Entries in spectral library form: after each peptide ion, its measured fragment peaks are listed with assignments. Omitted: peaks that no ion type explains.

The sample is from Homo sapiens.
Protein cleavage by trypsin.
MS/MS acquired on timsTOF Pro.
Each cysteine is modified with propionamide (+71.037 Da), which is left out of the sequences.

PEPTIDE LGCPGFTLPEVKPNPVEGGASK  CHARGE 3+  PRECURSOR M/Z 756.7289
317.163|5 (a(3));
345.159|16 (b(3));
372.701|3 (y(8)²⁺);
646.300|7 (b(6));
665.358|3 (internal PEVKPN);
811.942|6 (y(16)²⁺);
955.495|3 (y(10));
1083.583|9 (y(11));
1408.747|11 (y(14));
1521.825|7 (y(15));
1769.945|8 (y(17));
1826.963|14 (y(18));
1924.013|100 (y(19));
2098.077|30 (y(20));
2155.078|17 (y(21));
2268.167|43 (p)
Estimated confidence: very high

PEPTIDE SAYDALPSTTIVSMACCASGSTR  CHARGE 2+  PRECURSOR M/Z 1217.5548
363.202|1 (y(3));
490.194|3 (b(5)-H2O);
507.249|2 (y(5));
508.207|9 (b(5));
578.293|1 (y(6));
593.294|7 (a(6));
599.344|3 (internal PSTTIV);
603.281|9 (b(6)-H2O);
621.288|25 (b(6));
718.338|1 (b(7));
752.341|3 (y(7));
926.383|2 (y(8));
989.456|1 (b(10)-H2O);
997.422|3 (y(9));
1007.477|2 (b(10));
1102.531|2 (b(11)-H2O);
1128.452|3 (y(10));
1208.542|2 (p-H2O²⁺);
1215.485|2 (y(11));
1219.619|2 (b(12));
1314.558|4 (y(12));
1813.815|13 (y(17));
1926.900|5 (y(18));
2434.099|100 (p)
Estimated confidence: very high

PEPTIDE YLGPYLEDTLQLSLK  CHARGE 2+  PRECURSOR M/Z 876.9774
260.195|11 (y(2));
261.124|10 (internal PY);
588.376|12 (y(5));
594.289|8 (b(5));
707.381|13 (b(6));
795.446|13 (y(14)²⁺);
795.942|18 (y(14)²⁺ isotope);
802.512|19 (y(7));
867.959|10 (p-H2O²⁺);
917.533|35 (y(8));
951.450|10 (b(8));
1046.573|100 (y(9));
1159.654|52 (y(10));
1419.770|73 (y(12));
1476.805|98 (y(13))
Estimated confidence: very high